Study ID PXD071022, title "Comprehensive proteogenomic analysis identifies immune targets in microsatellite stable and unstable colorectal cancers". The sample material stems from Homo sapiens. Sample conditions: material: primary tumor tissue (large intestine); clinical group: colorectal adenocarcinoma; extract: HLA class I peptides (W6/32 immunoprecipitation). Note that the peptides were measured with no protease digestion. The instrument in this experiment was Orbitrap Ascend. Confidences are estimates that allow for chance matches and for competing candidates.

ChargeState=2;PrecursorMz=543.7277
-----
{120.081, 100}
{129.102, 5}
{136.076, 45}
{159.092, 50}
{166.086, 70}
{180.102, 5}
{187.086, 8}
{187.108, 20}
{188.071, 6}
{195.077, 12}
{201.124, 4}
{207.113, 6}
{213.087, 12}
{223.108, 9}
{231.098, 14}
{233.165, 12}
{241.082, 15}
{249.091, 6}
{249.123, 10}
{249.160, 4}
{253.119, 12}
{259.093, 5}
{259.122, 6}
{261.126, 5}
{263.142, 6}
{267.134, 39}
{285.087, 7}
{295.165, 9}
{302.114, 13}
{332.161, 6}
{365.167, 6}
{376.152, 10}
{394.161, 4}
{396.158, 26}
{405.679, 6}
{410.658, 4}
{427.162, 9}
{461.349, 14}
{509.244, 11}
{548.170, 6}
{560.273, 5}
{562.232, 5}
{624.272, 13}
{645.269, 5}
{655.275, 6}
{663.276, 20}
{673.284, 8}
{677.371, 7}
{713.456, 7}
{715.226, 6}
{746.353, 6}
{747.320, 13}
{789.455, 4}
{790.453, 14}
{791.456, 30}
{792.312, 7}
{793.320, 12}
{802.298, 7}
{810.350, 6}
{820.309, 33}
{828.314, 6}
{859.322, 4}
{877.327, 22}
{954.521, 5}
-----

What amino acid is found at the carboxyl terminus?
Phenylalanine [F].

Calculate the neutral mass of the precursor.
Subtract 1.00728 from the m/z and multiply the result by 2: 1085.441 Da.

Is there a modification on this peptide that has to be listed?
Yes, specifically oxidation on M6.

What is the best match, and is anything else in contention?
EEWDLM(+15.99)TF (99%)

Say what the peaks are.
120.081 immonium F
159.092 immonium W
166.086 y1
231.098 a2
241.082 b2-H2O
249.091 internal M(+15.99)T
249.123 y2-H2O
259.093 b2
261.126 internal LM(+15.99)
267.134 y2
302.114 internal WD
376.152 internal DLM(+15.99)
396.158 y3-H2O
427.162 b3-H2O
509.244 y4-H2O
562.232 internal WDLM(+15.99)
624.272 y5-H2O
655.275 b5-H2O
673.284 b5
810.350 y6-H2O

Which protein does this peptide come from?
Ubiquitin D (UBD, O15205), residues 15 to 22.

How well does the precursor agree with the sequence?
With a calculated m/z of 543.7261, the error comes to +3.0 ppm.

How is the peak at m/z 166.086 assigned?
Identity of m/z 166.086: y1 - the last residue (F), charge 1+.